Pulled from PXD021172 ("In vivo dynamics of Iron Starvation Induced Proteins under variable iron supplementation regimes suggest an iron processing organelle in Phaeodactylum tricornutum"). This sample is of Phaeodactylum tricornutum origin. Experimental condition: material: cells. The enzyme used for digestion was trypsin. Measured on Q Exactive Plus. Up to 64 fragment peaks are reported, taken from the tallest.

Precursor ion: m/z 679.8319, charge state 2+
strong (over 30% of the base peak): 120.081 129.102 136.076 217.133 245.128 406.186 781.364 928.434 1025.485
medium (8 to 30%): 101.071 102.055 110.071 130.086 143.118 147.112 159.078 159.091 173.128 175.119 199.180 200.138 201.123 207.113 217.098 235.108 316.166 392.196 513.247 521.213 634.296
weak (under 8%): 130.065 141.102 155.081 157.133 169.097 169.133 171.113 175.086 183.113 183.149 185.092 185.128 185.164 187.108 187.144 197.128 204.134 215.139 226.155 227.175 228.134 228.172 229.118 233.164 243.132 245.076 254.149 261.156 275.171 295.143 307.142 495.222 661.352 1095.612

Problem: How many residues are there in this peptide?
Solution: 11 amino acid residues.

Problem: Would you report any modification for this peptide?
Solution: Modified: yes (carbamidomethylation on C10).

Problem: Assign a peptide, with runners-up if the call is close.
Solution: FSVPFFLDAC(cam)R, 0.99

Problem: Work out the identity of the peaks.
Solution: 120.081 is imm(F), 169.097 is internal-SV-H2O, 169.133 is internal-VP-CO, 175.119 is y1+, 187.108 is internal-SV, 197.128 is internal-VP, 201.123 is internal-LD-CO, 207.113 is a2+, 217.098 is b2-H2O+, 217.133 is internal-PF-CO, 229.118 is internal-LD, 235.108 is b2+, 245.128 is internal-PF, 295.143 is internal-FF, 316.166 is b3-H2O+, 392.196 is internal-PFF, 406.186 is y3+, 513.247 is y8++, 521.213 is y4+, 634.296 is y5+, 781.364 is y6+, 928.434 is y7+, 1025.485 is y8+

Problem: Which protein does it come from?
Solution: Aromatic amino acid beta-eliminating lyase/threonine aldolase domain-containing protein (PHATRDRAFT_49505, B7GAU3), residues 208 to 218.

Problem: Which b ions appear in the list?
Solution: b2.